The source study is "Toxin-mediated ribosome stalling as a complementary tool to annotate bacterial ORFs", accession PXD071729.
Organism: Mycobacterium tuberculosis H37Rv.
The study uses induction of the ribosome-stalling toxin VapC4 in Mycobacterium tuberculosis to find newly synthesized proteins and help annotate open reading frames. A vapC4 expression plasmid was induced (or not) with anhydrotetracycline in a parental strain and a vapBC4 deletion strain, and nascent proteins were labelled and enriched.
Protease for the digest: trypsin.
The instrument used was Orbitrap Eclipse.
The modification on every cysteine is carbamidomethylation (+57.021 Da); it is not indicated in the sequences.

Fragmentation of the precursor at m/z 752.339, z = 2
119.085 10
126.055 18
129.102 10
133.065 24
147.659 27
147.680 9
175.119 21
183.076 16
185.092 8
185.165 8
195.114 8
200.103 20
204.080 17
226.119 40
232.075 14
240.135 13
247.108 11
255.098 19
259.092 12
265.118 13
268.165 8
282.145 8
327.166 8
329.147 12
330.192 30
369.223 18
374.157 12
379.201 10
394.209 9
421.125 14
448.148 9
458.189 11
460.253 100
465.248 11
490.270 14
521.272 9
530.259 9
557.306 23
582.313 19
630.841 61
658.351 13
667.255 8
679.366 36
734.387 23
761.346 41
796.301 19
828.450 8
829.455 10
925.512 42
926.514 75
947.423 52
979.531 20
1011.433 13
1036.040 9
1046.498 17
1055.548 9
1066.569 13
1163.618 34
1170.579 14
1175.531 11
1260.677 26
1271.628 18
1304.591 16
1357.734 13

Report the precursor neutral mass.
The value is 1502.663 Da, the product of (m/z − 1.00728) and 2.

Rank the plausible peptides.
{"AQEEVWGEDPSTR": "99%"}

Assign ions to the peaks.
175.119: y1 | 183.076: b2-NH3 | 200.103: b2 | 329.147: b3 | 458.189: b4 | 460.253: y4 | 761.346: y7 | 947.423: y8 | 1046.498: y9 | 1175.531: y10 | 1304.591: y11

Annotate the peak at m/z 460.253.
The peak at m/z 460.253 is y4: the last 4 residues (PSTR), charge 1+.

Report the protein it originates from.
Flavin-dependent monooxygenase, oxygenase subunit HsaA (hsaA, P9WJA1), residues 103 to 115.

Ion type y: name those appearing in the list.
y1, y4, y7, y8, y9, y10 and y11.

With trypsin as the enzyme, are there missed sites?
Missed cleavages: none.